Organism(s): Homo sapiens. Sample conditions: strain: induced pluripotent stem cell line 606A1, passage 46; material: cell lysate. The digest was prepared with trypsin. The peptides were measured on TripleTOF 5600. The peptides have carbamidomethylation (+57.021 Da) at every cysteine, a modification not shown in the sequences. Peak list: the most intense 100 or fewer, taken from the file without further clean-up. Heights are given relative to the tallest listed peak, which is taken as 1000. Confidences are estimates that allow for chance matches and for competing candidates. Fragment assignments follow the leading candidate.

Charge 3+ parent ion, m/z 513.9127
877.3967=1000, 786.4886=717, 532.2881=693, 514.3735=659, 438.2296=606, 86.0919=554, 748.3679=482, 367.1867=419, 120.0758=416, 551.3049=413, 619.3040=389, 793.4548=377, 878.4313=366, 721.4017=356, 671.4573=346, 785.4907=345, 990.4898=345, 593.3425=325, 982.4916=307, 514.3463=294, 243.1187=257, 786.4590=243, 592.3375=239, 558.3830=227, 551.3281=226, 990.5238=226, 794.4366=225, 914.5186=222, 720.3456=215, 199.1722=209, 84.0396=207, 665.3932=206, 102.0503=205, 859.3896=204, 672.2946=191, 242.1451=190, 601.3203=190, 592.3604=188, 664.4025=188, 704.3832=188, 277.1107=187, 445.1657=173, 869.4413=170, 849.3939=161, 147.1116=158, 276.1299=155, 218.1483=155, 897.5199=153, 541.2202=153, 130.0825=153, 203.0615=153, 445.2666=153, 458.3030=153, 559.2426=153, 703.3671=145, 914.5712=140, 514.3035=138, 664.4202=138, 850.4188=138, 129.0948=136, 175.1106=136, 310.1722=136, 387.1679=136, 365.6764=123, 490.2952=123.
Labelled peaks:
m/z 147.1116: y1
m/z 218.1483: y2
m/z 445.2666: y4
m/z 592.3375: y5
m/z 982.4916: y8
m/z 203.0615: b2
m/z 445.1657: b5
m/z 672.2946: b7
m/z 703.3671: y6-H2O
m/z 541.2202: b6-NH3
Best match: SDAGNLNFEFQVAK, highly likely
Elemental formula: C68H102N18O23
Calculated mass: 1538.7365 Da
Precursor mass error: -13.1 ppm
Matched intensity: 11%
Cleavages seen: 8 of 13
Protein: E3 SUMO-protein ligase RanBP2 (RANBP2, P49792)
Organism: Homo sapiens